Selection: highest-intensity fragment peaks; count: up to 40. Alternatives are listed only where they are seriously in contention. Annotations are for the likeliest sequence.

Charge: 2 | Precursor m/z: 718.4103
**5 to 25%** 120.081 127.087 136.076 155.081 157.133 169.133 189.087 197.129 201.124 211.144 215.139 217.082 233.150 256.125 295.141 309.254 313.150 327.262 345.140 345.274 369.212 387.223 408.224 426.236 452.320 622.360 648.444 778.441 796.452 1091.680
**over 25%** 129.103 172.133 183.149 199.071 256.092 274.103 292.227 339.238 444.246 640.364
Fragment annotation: 233.150 = y2 | 387.223 = y4 | 444.246 = y5 | 640.364 = y7 | 1091.680 = y11 | 217.082 = b2 | 274.103 = b3 | 345.140 = b4 | 796.452 = b8 | 215.139 = y2-H2O | 369.212 = y4-H2O | 426.236 = y5-H2O | 622.360 = y7-H2O | 199.071 = b2-H2O | 256.092 = b3-H2O | 778.441 = b8-H2O | 189.087 = a2 | 127.087 = int(GP-CO) | 155.081 = int(GP) | 169.133 = int(PV-CO) | 183.149 = int(PI-CO) | 197.129 = int(PV) | 211.144 = int(PI) | 313.150 = int(GPGT) | 339.238 = int(PIK) | 408.224 = int(PVGPG) | 452.320 = int(PIKI) | 648.444 = int(PIKIPV)
ID: DTGAPIKIPVGPGTL (confidence 99%)
Modifications: none | Share of listed intensity explained: 75% | Cleavages seen: 7 of 14 | Source protein: ATP synthase subunit beta (AFUA_5G10550, Q4WV25) | Residues: 116-130 | Neutral mass: 1434.806 Da | Cleavage: one end was not made by the enzyme | Stretches of unproven order: D1-T2, P5-I8, P9-V10, P12-G13, T14-L15

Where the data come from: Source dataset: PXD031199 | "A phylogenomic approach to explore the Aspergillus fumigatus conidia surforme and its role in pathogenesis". The sample: material: conidial surface peptides (trypsin shaving); medium: potato dextrose agar. Proteins were digested with trypsin. The instrument was Q Exactive HF.